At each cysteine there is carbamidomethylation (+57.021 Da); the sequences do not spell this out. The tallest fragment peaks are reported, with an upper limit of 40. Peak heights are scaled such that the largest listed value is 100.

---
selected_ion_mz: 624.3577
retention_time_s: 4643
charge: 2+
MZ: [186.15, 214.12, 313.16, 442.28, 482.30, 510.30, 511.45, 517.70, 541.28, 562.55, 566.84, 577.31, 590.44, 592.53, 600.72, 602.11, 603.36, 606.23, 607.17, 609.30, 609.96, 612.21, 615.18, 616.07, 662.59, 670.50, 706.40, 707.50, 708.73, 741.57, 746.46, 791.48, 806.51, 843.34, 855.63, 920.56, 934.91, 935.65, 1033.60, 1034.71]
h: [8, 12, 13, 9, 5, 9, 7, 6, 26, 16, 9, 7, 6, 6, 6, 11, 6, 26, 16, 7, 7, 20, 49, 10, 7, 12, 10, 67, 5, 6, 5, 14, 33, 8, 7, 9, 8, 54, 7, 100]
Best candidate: NVVEVPVADGIK(+8) (confidence 99%)
Mods: a heavy SILAC label on K12
Calculated mass: 1246.7013 Da
Bonds covered: 4 of 11
Neutral mass: 1246.701 Da
What each peak is:
186.15 a2
214.12 b2
313.16 b3
442.28 b4
541.28 b5
592.53 y6-H2O
615.18 p-H2O²⁺
707.50 y7
791.48 b8-NH3
806.51 y8
935.65 y9
1034.71 y10

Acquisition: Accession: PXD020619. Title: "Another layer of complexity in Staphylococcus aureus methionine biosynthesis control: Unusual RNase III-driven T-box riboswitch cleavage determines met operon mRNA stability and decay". Material from Staphylococcus aureus subsp. aureus str. Newman was analysed. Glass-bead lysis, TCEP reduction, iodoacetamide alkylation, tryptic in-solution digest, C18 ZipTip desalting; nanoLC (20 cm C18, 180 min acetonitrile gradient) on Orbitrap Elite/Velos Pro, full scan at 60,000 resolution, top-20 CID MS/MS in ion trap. Enzymatic digestion was performed using trypsin. The spectra were recorded with CID fragmentation. Fragment masses are of low resolution, good to about 0.5 m/z.